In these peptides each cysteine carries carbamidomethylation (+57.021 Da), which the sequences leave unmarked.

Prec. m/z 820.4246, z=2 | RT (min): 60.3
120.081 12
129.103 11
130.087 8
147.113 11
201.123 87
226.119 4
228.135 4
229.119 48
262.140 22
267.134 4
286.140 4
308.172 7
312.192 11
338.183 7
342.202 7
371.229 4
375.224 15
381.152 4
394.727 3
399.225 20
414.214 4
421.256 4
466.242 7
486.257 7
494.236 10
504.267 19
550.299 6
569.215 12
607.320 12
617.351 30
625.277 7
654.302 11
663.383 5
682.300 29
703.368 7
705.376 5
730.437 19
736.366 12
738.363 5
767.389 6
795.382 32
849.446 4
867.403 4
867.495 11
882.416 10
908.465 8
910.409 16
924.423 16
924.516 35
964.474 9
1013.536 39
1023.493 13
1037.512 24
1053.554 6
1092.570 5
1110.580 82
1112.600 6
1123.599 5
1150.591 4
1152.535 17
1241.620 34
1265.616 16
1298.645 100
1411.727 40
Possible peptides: {"DILGMGEGHIIELDK": "confident, 99%"}
Elemental formula: C71H118N18O24S
Calculated mass: 1638.8287 Da
Precursor error: +3.6 ppm
Matched intensity: 67%
Protein match: Flagellar motor switch protein FliN (fliN, A0A0B7H0B5)
Residues: 319-333
Precursor neutral mass: 1638.835 Da
Fragment matches:
  129.103 y1-H2O
  130.087 y1-NH3
  147.113 y1
  201.123 a2
  229.119 b2
  262.140 y2
  308.172 int(GHI)
  342.202 b3
  371.229 a4
  375.224 y3
  381.152 int(GEGH)
  399.225 b4
  421.256 int(GHII)
  486.257 y4-H2O
  504.267 y4
  617.351 y5
  730.437 y6
  738.363 b14-H2O(2+)
  867.495 y7
  882.416 a9
  910.409 b9
  924.516 y8
  1023.493 b10
  1053.554 y9
  1092.570 y10-H2O
  1110.580 y10
  1241.620 y11
  1265.616 b12
  1298.645 y12
  1411.727 y13

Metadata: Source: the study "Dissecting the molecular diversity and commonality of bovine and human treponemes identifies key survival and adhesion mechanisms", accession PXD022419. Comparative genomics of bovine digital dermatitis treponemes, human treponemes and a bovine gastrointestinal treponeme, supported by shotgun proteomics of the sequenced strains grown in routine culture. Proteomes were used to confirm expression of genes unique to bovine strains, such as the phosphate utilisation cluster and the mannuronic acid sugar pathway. Conditions of this sample: organism: Treponema phagedenis; material: cell pellet. The proteins had been digested by trypsin. Analysis was carried out on Q Exactive.